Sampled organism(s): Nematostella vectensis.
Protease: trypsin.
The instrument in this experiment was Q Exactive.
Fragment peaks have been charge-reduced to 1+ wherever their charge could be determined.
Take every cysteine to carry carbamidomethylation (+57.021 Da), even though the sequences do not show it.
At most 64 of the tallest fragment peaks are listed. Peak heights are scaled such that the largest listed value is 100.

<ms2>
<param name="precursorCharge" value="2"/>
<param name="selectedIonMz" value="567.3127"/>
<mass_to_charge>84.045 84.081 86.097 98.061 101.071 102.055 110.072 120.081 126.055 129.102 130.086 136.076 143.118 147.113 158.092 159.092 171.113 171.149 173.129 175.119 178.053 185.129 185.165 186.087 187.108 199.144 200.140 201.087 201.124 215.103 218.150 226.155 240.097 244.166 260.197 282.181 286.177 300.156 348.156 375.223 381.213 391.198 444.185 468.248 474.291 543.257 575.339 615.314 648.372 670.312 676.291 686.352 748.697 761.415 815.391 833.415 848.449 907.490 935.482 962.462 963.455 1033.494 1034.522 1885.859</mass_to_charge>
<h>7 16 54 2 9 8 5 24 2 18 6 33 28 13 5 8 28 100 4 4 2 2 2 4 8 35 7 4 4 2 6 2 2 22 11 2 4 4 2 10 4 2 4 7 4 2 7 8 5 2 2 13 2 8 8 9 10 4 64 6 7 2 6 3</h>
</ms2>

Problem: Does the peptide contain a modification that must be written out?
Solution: No.

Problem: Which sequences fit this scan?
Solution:
  VVSSWTVDLK (0.99)

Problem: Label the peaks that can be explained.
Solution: {"y1": 147.113, "y2": 260.197, "y3": 375.223, "y4": 474.291, "y5": 575.339, "y6": 761.415, "y6^2": 381.213, "y7": 848.449, "y8": 935.482, "y8^2": 468.248, "b2": 199.144, "b3": 286.177, "y1-H2O": 129.102, "y1-NH3": 130.086, "a2": 171.149, "int(TV-CO)": 173.129, "int(VS)": 187.108, "int(TV)": 201.124, "int(VD)": 215.103, "immonium K-NH3": 84.081, "immonium L/I": 86.097, "immonium W": 159.092}

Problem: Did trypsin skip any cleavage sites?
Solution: Zero.

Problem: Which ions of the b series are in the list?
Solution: b2 and b3.

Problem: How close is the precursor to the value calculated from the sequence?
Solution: m/z calculated: 567.3137. Resulting error: -1.7 ppm.

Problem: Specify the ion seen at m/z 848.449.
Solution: m/z 848.449: y7, the last 7 residues (SWTVDLK), charge 1+.